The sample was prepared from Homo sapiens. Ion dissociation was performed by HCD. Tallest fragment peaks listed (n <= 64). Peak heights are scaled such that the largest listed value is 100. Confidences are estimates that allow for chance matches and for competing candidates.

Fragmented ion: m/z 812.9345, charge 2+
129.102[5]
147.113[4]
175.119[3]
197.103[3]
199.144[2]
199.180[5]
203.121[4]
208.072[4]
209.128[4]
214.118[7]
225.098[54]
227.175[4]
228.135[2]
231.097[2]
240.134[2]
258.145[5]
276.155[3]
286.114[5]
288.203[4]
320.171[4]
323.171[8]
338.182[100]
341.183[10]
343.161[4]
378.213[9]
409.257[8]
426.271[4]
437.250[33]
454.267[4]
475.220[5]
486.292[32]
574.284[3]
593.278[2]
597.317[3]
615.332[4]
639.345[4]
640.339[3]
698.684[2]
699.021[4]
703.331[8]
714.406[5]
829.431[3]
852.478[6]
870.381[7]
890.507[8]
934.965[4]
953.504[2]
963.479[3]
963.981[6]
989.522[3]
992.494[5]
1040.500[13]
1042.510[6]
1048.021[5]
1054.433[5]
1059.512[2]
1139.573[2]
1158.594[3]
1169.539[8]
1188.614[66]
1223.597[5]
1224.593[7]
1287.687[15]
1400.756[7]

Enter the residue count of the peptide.
14 amino acid residues.

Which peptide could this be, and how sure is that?
SHLVPVYDVEPLEK - 99%

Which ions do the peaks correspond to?
ion	m/z
y1	147.113
y2	276.155
y4	486.292
y5	615.332
y6	714.406
y7	829.431
y8	992.494
y10	1188.614
y11	1287.687
y12	1400.756
b2	225.098
b3	338.182
b4	437.250
b10	1139.573
y1-18	129.102
y2-18	258.145
b3-18	320.171
a2	197.103
a4	409.257
int PVYD	475.220
int PVYDV	574.284
int PVYDVE	703.331

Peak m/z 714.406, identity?
m/z 714.406 is identified as y6, representing the last 6 residues (VEPLEK), charge 1+.